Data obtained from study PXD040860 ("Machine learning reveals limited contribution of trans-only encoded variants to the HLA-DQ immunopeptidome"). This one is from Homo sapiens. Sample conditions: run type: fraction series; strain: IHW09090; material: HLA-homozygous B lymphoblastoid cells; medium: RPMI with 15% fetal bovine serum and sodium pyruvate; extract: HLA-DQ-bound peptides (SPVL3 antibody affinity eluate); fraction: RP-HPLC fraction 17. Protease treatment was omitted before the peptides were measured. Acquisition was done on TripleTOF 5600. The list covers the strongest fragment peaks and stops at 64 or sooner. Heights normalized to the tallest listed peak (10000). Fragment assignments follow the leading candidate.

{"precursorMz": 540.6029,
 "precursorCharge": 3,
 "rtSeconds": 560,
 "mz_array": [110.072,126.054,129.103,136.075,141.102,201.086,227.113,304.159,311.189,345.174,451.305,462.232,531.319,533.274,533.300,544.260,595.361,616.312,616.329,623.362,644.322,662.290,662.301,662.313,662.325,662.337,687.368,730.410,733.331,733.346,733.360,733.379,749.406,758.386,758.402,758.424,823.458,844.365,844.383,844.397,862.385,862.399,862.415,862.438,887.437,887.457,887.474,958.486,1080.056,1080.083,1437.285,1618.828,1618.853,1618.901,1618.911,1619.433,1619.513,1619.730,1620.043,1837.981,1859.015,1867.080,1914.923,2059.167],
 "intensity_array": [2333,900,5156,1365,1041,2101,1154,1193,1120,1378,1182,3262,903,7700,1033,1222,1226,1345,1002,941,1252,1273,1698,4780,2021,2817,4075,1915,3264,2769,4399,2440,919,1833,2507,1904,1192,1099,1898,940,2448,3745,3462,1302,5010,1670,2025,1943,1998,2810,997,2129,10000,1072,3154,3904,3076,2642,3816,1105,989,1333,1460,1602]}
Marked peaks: {"y4": 462.232, "y5": 533.274, "y6": 662.313, "y7": 733.346, "y8": 862.385, "b5": 616.329, "b6": 687.368, "b7": 758.402, "b8": 887.437, "b9": 958.486, "b10 2+": 544.260, "y2-H2O": 201.086, "y8-H2O": 844.383, "b6-CH4SO": 623.362, "a7": 730.410}
Peptide candidates:
1) LQRAM[Oxidation]AAEAEASREA [99%]
PTMs: oxidation on M5
Formula: C64H110N22O25S
Calculated mass: 1618.7733 Da
Error: +8.4 ppm
Bond coverage: 7 of 14
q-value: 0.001
Source protein: Stomatin (STOM, P27105)
Protein positions: 203-217
Species: Homo sapiens
Neutral mass: 1618.787 Da